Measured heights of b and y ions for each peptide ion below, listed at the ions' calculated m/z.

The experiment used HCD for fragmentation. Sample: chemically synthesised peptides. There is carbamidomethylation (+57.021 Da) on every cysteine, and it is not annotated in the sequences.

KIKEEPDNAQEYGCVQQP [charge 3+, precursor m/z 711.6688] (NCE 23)
mass=116.071; rel=71; label=y1
mass=244.129; rel=14; label=y2
mass=372.188; rel=6; label=y3
mass=513.267; rel=3; label=b9++
mass=577.296; rel=6; label=b10++
mass=628.366; rel=4; label=b5
mass=641.817; rel=12; label=b11++
mass=723.349; rel=13; label=b12++
mass=751.860; rel=9; label=b13++
mass=831.875; rel=53; label=b14++
mass=881.409; rel=68; label=b15++
mass=945.439; rel=86; label=b16++
mass=1009.468; rel=100; label=b17++

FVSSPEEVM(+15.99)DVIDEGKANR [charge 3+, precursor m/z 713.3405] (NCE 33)
mass=175.119; rel=21; label=y1
mass=247.144; rel=99; label=b2
mass=289.162; rel=13; label=y2
mass=334.176; rel=18; label=b3
mass=337.683; rel=7; label=y6++
mass=360.199; rel=30; label=y3
mass=395.196; rel=7; label=y7++
mass=421.208; rel=2; label=b4
mass=451.738; rel=3; label=y8++
mass=488.294; rel=9; label=y4
mass=501.272; rel=3; label=y9++
mass=545.315; rel=53; label=y5
mass=558.786; rel=4; label=y10++
mass=632.304; rel=17; label=y11++
mass=674.358; rel=70; label=y6
mass=681.838; rel=19; label=y12++
mass=746.359; rel=20; label=y13++
mass=789.385; rel=83; label=y7
mass=810.880; rel=12; label=y14++
mass=859.407; rel=100; label=y15++
mass=902.469; rel=95; label=y8
mass=902.923; rel=13; label=y16++
mass=946.439; rel=28; label=y17++
mass=1001.537; rel=38; label=y9
mass=1116.564; rel=45; label=y10
mass=1263.600; rel=34; label=y11
mass=1362.668; rel=13; label=y12
mass=1491.711; rel=9; label=y13

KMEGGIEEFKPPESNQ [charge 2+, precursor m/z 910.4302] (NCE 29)
mass=147.076; rel=18; label=y1
mass=260.143; rel=5; label=b2
mass=261.119; rel=5; label=y2
mass=389.185; rel=8; label=b3
mass=503.228; rel=5; label=b5
mass=574.247; rel=11; label=y5
mass=616.312; rel=8; label=b6
mass=671.299; rel=100; label=y6
mass=736.858; rel=8; label=b13++
mass=745.355; rel=8; label=b7
mass=780.374; rel=5; label=b14++
mass=799.394; rel=11; label=y7
mass=837.396; rel=13; label=b15++
mass=846.383; rel=11; label=y15++
mass=874.398; rel=13; label=b8
mass=946.463; rel=8; label=y8
mass=1021.466; rel=11; label=b9
mass=1075.505; rel=8; label=y9
mass=1149.561; rel=26; label=b10
mass=1204.548; rel=8; label=y10
mass=1246.614; rel=3; label=b11
mass=1431.675; rel=3; label=y13

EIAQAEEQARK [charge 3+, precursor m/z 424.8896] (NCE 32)
mass=147.113; rel=37; label=y1
mass=303.214; rel=9; label=y2
mass=316.180; rel=12; label=y5++
mass=374.251; rel=25; label=y3
mass=380.701; rel=18; label=y6++
mass=416.220; rel=55; label=y7++
mass=480.249; rel=12; label=y8++
mass=502.310; rel=61; label=y4
mass=515.767; rel=25; label=y9++
mass=631.352; rel=72; label=y5
mass=760.395; rel=51; label=y6
mass=831.432; rel=100; label=y7

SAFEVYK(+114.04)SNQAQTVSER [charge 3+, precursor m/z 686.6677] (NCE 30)
mass=159.076; rel=37; label=b2
mass=175.119; rel=21; label=y1
mass=304.162; rel=10; label=y2
mass=306.145; rel=45; label=b3
mass=360.188; rel=3; label=y6++
mass=391.194; rel=79; label=y3
mass=435.187; rel=50; label=b4
mass=459.736; rel=1; label=y8++
mass=490.262; rel=41; label=y4
mass=534.256; rel=20; label=b5
mass=560.273; rel=2; label=y10++
mass=591.310; rel=97; label=y5
mass=634.799; rel=2; label=b10++
mass=670.318; rel=2; label=b11++
mass=681.342; rel=40; label=y11++
mass=697.319; rel=7; label=b6
mass=719.368; rel=100; label=y6
mass=734.347; rel=3; label=b12++
mass=762.874; rel=48; label=y12++
mass=790.405; rel=84; label=y7
mass=812.408; rel=17; label=y13++
mass=834.405; rel=5; label=b14++
mass=876.929; rel=5; label=y14++
mass=877.921; rel=2; label=b15++
mass=918.464; rel=24; label=y8
mass=939.457; rel=4; label=b7
mass=942.442; rel=2; label=b16++
mass=950.463; rel=4; label=y15++
mass=1026.489; rel=1; label=b8
mass=1032.507; rel=23; label=y9
mass=1119.539; rel=73; label=y10
mass=1361.677; rel=7; label=y11
mass=1524.740; rel=1; label=y12

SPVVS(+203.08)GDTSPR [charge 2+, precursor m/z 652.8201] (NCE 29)
mass=185.092; rel=33; label=b2
mass=272.172; rel=6; label=y2
mass=284.160; rel=100; label=b3
mass=359.204; rel=5; label=y3
mass=383.229; rel=48; label=b4
mass=460.251; rel=64; label=y4
mass=575.278; rel=7; label=y5
mass=632.300; rel=70; label=y6
mass=922.411; rel=46; label=y7
mass=1021.480; rel=23; label=y8
mass=1120.548; rel=5; label=y9

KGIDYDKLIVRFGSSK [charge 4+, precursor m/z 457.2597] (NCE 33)
mass=147.113; rel=96; label=y1
mass=186.124; rel=11; label=b2
mass=234.145; rel=14; label=y2
mass=299.208; rel=7; label=b3
mass=378.198; rel=7; label=y4
mass=378.905; rel=18; label=y10+++
mass=390.722; rel=32; label=y7++
mass=414.235; rel=39; label=b4
mass=447.264; rel=96; label=y8++
mass=471.601; rel=25; label=y12+++
mass=503.806; rel=100; label=y9++
mass=509.944; rel=11; label=y13+++
mass=547.638; rel=11; label=y14+++
mass=566.646; rel=54; label=y15+++
mass=567.853; rel=36; label=y10++
mass=625.367; rel=54; label=y11++
mass=681.368; rel=14; label=y6
mass=692.325; rel=25; label=b6
mass=706.898; rel=18; label=y12++
mass=764.412; rel=68; label=y13++
mass=780.436; rel=36; label=y7
mass=820.420; rel=14; label=b7
mass=893.520; rel=32; label=y8
mass=1006.604; rel=18; label=y9

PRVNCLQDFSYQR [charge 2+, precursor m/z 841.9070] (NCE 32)
mass=175.119; rel=40; label=y1
mass=254.161; rel=20; label=b2
mass=303.178; rel=5; label=y2
mass=353.230; rel=3; label=b3
mass=466.241; rel=5; label=y3
mass=467.272; rel=3; label=b4
mass=492.240; rel=6; label=b8++
mass=553.273; rel=7; label=y4
mass=627.303; rel=3; label=b5
mass=700.341; rel=100; label=y5
mass=740.387; rel=7; label=b6
mass=793.381; rel=4; label=y12++
mass=815.368; rel=12; label=y6
mass=868.446; rel=9; label=b7
mass=943.427; rel=13; label=y7
mass=983.473; rel=85; label=b8
mass=1056.511; rel=8; label=y8
mass=1130.541; rel=5; label=b9
mass=1216.542; rel=8; label=y9
mass=1217.573; rel=11; label=b10
mass=1330.584; rel=12; label=y10
mass=1380.636; rel=11; label=b11
mass=1429.653; rel=18; label=y11
mass=1508.695; rel=8; label=b12

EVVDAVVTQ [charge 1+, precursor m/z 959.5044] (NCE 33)
mass=147.076; rel=9; label=y1
mass=229.118; rel=21; label=b2
mass=248.124; rel=19; label=y2
mass=328.187; rel=14; label=b3
mass=347.193; rel=5; label=y3
mass=443.214; rel=19; label=b4
mass=514.251; rel=100; label=b5
mass=613.319; rel=43; label=b6
mass=712.388; rel=3; label=b7